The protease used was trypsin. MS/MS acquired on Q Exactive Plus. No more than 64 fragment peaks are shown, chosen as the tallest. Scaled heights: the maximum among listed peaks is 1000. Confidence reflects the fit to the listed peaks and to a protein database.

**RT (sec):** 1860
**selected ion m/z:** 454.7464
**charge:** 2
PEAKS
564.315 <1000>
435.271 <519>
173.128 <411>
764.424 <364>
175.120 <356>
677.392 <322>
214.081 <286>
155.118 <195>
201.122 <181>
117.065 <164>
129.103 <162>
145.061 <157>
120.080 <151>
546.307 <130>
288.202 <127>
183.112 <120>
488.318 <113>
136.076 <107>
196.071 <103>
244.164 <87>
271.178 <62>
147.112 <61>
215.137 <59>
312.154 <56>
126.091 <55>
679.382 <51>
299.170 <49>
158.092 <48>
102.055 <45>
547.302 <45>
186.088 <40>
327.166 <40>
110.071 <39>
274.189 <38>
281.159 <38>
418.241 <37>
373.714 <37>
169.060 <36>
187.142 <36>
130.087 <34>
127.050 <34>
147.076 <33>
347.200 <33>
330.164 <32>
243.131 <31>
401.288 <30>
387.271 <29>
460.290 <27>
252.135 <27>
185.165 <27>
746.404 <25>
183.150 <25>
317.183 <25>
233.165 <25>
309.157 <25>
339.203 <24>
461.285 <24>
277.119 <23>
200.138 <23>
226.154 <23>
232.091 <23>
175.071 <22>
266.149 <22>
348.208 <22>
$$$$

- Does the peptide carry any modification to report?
  No modification to report.

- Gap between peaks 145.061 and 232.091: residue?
  It works out to 87.030, which fits serine (S) (residue mass 87.032).

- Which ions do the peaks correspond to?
  y1 +R 175.120 | y2 +L 288.202 | y3 +F 435.271 | y4 +E 564.315 | y5 +L 677.392 | y5++ 339.203 | y6 +S 764.424 | b2 +GS 145.061 | b3 +S 232.091 | y1-NH3 158.092 | y2-NH3 271.178 | y3-NH3 418.241 | y4-H2O 546.307 | y6-H2O++ 373.714 | b2-H2O 127.050 | b3-H2O 214.081 | b4-H2O 327.166 | a2 117.065 | internal-SS-CO 147.076 | internal-SL-CO 173.128 | internal-SS 175.071 | internal-SL-H2O 183.112 | internal-SL 201.122 | internal-LE-CO 215.137 | internal-LE 243.131 | internal-EF 277.119 | internal-SLE-H2O 312.154 | internal-SLE 330.164 | Imm-E 102.055 | Imm-F 120.080

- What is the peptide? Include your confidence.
  GSSLEFLR, probability 99%